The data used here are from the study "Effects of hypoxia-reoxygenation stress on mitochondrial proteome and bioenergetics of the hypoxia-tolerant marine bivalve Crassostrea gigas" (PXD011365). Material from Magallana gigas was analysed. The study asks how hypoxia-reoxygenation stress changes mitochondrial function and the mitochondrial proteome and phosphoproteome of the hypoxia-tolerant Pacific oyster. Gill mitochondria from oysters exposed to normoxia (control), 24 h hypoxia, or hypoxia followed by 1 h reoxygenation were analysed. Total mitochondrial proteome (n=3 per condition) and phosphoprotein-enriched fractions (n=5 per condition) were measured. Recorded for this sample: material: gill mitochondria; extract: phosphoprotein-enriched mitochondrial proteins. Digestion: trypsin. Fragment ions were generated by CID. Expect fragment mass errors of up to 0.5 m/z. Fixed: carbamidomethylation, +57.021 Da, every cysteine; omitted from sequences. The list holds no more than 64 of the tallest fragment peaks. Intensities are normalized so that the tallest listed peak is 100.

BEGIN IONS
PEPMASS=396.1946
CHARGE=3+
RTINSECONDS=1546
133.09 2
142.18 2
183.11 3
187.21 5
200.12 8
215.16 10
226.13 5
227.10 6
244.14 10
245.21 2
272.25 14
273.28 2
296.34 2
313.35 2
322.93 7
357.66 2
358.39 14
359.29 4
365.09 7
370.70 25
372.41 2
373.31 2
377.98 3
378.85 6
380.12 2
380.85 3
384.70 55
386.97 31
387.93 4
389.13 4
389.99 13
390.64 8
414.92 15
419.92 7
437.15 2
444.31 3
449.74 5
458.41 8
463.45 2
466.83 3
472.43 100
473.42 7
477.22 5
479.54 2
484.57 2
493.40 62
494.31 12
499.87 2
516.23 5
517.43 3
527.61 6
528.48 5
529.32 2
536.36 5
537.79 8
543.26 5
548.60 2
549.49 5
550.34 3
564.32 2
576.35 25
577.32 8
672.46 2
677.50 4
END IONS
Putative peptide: DQDLAKDEPR
Estimated confidence: 0.99
Formula: C48H79N15O20
Monoisotopic mass: 1185.5626 Da
Backbone bonds with an ion: 6 of 9
Precursor neutral mass: 1185.562 Da
Peaks accounted for: 244.14 b2; 272.25 y2; 358.39 y6^2; 384.70 b7-H2O^2; 414.92 y7^2; 458.41 b8^2; 472.43 y8^2; 516.23 y4; 543.26 b5